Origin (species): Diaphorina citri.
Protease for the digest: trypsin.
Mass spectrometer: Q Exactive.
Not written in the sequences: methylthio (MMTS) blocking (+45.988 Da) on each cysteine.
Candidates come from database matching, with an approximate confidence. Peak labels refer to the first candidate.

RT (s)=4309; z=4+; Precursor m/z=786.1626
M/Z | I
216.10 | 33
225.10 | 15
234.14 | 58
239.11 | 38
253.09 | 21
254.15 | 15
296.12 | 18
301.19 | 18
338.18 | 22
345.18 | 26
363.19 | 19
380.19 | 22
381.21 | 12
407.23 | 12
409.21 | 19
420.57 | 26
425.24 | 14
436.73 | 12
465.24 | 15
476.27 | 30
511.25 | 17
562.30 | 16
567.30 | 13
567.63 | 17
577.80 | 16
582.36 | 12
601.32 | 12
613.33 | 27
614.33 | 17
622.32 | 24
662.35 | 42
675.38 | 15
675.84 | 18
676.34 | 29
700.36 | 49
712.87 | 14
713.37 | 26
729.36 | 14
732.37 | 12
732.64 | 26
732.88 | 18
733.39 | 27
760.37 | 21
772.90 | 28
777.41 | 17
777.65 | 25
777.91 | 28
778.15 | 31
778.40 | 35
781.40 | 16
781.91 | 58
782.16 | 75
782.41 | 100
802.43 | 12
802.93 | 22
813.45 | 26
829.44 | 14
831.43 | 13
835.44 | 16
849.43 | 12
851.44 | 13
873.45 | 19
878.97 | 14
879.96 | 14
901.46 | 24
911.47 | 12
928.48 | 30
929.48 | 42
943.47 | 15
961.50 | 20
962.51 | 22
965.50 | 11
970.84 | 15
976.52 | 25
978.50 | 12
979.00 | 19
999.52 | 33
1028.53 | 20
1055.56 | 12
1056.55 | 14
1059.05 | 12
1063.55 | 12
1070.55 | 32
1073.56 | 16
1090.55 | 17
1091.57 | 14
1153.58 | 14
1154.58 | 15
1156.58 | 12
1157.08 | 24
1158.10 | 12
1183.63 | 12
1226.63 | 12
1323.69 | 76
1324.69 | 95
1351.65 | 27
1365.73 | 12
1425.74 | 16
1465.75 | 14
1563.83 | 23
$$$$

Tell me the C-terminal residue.
Lysine (K).

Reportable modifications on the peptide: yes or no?
No, none.

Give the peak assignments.
- b14-NH3++, 782.41
- y13 isotope, 1324.69
- y13, 1323.69
- prec-NH3++++ isotope, 782.16
- prec-NH3++++, 781.91
- y2, 234.14
- y6, 700.36
- y13++, 662.35
- internal-HT, 239.11
- b2, 216.10
- y9, 999.52
- y10, 1070.55
- y8, 928.48
- y4, 476.27
- b12-H2O++ isotope, 676.34
- b12-NH3, 1351.65
- y5, 613.33
- y7, 813.45
- y3-H2O, 345.18
- b16-NH3++, 901.46
- b6-H2O, 622.32
- b22-NH3++ isotope, 1157.08
- b7-H2O++, 380.19
- internal-HLS, 338.18
- internal-DH, 253.09
- b18-NH3++ isotope, 979.00
- y3, 363.19
- b8-NH3, 873.45
- b4-NH3, 409.21
- b3-NH3, 296.12
- b13-H2O++ isotope, 732.88
- b12-H2O++, 675.84
- internal-PGVAAD, 511.25
- b10-NH3, 1073.56
- y15++, 781.40
- internal-PLVDH, 562.30
- internal-LVDH, 465.24
- internal-PGV, 254.15
- internal-PLVDHL, 675.38
- internal-SH, 225.10
- internal-PLVD, 425.24
- y14++, 712.87
- y17-NH3++, 878.97
- b20-NH3++, 1063.55
- b18-NH3++, 978.50
- b8-H2O++, 436.73
- b13-H2O++, 732.37
- y12, 1226.63
- y7++, 407.23
- b22-NH3++, 1156.58

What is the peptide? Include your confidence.
QSPLVDHLSLYDIVHTPGVAADLSHIESK (99%)